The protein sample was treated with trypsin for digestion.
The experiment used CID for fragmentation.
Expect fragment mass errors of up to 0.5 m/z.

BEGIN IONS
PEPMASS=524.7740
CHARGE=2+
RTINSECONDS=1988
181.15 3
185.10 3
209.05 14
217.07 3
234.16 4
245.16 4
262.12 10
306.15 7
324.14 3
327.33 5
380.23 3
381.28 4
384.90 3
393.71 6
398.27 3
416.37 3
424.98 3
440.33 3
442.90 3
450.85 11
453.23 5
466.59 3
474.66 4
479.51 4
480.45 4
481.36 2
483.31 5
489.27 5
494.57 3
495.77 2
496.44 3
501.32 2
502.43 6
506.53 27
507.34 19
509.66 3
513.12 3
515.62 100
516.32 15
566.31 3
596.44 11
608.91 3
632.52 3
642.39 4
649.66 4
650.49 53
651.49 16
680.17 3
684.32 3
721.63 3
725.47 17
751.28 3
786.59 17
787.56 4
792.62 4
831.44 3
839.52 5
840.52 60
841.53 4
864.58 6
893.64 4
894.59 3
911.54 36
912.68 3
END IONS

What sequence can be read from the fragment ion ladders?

The neutral mass calculated from the precursor m/z 524.7740 and charge 2+ is 1047.533 Da.

Reading from the C-terminal end, the y series starts at water plus a proton (19.018):
y? 185.10: +166.08 = an unassigned stretch
y? 483.31: +298.21 = an unassigned stretch
y? 596.44: +113.13 = L/I
y? 725.47: +129.03 = E
y? 840.52: +115.05 = D
y? 911.54: +71.02 = A
Interval from the last y ion to the full peptide (MH+): 137.00 = H

The b series is read from the N-terminus and starts from a proton (1.007):
b2 209.05: +208.04 = a gap that may be A + H (this step gives no order)
b3 324.14: +115.09 = D
b4 453.23: +129.09 = E
b5 566.31: +113.08 = L/I
b? 864.58: +298.27 = an unassigned stretch
Step from the last b ion to MH+ less water: 165.95 = an unassigned stretch

Result: HADEL(298.27 Da)(166.08 Da), incomplete where a mass is shown. Mass does not tell L from I, so L stands for either.

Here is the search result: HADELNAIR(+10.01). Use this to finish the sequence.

The gap of 298.27 is NAI, calculated 298.164.
The gap of 166.08 is R(+10.01), calculated 166.109.
Calculated mass 1047.534 Da; observed 1047.533 Da.

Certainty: 99%
Peak labels: y1 +R(+10.01) at 185.10 | y4 +NAI at 483.31 | y5 +L at 596.44 | y6 +E at 725.47 | y7 +D at 840.52 | y8 +A at 911.54 | b2 +HA at 209.05 | b3 +D at 324.14 | b4 +E at 453.23 | b5 +L at 566.31 | b8 +NAI at 864.58 | b3-H2O at 306.15 | a2 at 181.15 | precursor-H2O²⁺ at 515.62 | y7+i at 841.53 | y8+i at 912.68